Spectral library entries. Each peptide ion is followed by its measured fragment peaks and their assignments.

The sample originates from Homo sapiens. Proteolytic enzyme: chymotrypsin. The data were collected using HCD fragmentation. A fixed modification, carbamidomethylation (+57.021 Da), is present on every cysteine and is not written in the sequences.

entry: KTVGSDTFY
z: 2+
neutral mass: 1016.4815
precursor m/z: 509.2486
m/z,I(rel),ion
101.0713,23,
102.0553,25,
110.0716,62,
120.0811,820,imm F
123.0445,21,
129.1026,272,
132.1023,60,
136.0761,468,imm Y
141.1026,36,
147.0444,20,
156.0772,30,
165.0551,465,
166.0867,82,
169.0976,27,
173.1289,47,int(TV-CO)
178.3143,29,
182.0816,999,y1
185.1289,19,
185.1653,100,
186.1242,99,
187.0719,25,
187.1082,36,
197.1290,28,
200.1398,23,
201.1239,90,int(TV)
213.1603,52,
214.1192,91,
215.1031,21,
215.1395,21,
216.0984,28,
217.0825,20,int(DT)
221.1290,33,int(TF-CO)
229.1189,25,
230.1505,49,b2
242.1507,23,
243.1347,30,
249.1241,22,int(TF)
263.1396,46,
279.1348,26,
281.0963,126,
285.1930,21,
295.1663,48,
297.1090,63,
311.2087,26,b3-H2O
322.1755,25,
327.2040,26,
328.1877,33,
328.2069,31,
329.1506,162,y2
329.2193,43,b3
330.1670,23,
336.1726,25,b7-H2O++
343.1259,34,
345.1781,34,b7++
354.1750,20,
359.1571,27,int(VGSD)
361.1365,35,int(GSDT)
395.7099,28,
427.2098,80,
442.1947,32,
460.2052,44,
473.2733,46,b5
490.1946,40,
517.3107,20,
525.7841,38,
543.2426,25,
552.2799,25,
570.2902,40,b6-H2O
584.2866,21,
585.3737,20,
588.3007,121,b6
589.2634,36,
591.3053,36,
607.2740,45,
625.8146,31,
634.8209,43,
643.3360,30,
645.3218,22,
645.3636,24,
653.3277,41,
661.3533,39,a7
671.3377,331,b7-H2O
683.3247,20,
689.3483,491,b7
697.3224,21,
698.8497,23,
737.3479,22,
758.3492,22,
761.3632,20,
774.3804,36,
784.4051,23,
786.4738,21,
787.4771,44,
790.4108,39,
792.3910,39,
800.3954,63,
808.4222,108,a8
818.4064,221,b8-H2O
836.4169,411,b8
848.3633,23,
ID confidence: very strong, 99%

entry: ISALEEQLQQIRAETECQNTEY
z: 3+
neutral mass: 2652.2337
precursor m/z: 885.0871
m/z,I(rel),ion
157.1338,56,
165.0550,143,
173.1288,106,a2
182.0815,405,y1
183.1132,131,b2-H2O
185.0925,48,
185.1288,51,
198.0877,108,
201.1238,158,b2
203.1030,96,
213.0874,83,
216.0983,138,
227.1031,48,
228.1348,68,
231.0981,248,
243.1093,56,
243.1345,81,
247.1084,132,
254.1505,382,b3-H2O
272.1611,320,b3
276.1349,100,
277.1190,83,
289.0973,113,
293.1140,551,y2-H2O
294.1456,67,
300.1715,49,
311.1247,112,y2
326.1470,55,
327.1309,109,int(NTE-H2O)
345.1419,48,int(NTE)
355.1986,120,
357.2507,137,a4
366.1671,71,
369.1413,52,int(EEQ-H2O)
383.1936,85,
385.2457,112,b4
387.1523,56,int(EEQ)
401.2045,177,int(SALE)
403.1408,85,int(CQN)
412.1728,69,y3
456.2467,74,
486.1782,71,
496.2786,48,b5-H2O
504.1888,54,int(CQNT)
508.2055,63,y4-H2O
512.2371,56,
514.2888,114,b5
530.2474,83,
541.2780,48,
569.3311,60,
582.2574,53,
587.2812,59,
587.3418,999,
615.2211,60,
626.3677,55,
633.2317,93,
643.3312,75,b6
654.3629,285,
658.3047,63,
684.3604,49,
705.3924,54,b12++
753.3798,101,b7-H2O
755.4127,53,
771.3904,261,b7
776.0458,82,
805.4330,57,b14++
828.4289,52,
875.3697,77,
906.4225,63,
911.4730,54,b16-H2O++
949.5135,69,
962.4353,50,
970.9446,67,
971.4440,100,
988.4548,66,
1012.5331,109,b9
1019.0048,177,
1069.5673,68,
1072.4503,50,
1096.5774,65,
1116.5162,73,
1123.5674,48,b10-NH3
1132.0522,228,
1140.5927,152,b10
1157.1440,64,
1163.6008,54,
1168.0902,49,
1172.5690,48,
1181.5876,108,
1197.6255,57,
1225.6193,60,
1244.5721,47,
1253.6771,123,b11
1326.6687,73,
1358.6327,50,
1400.5785,47,y11
1409.7672,85,b12
1455.7094,56,
1609.8577,100,b14
1839.9496,64,b16
ID confidence: very strong, 99%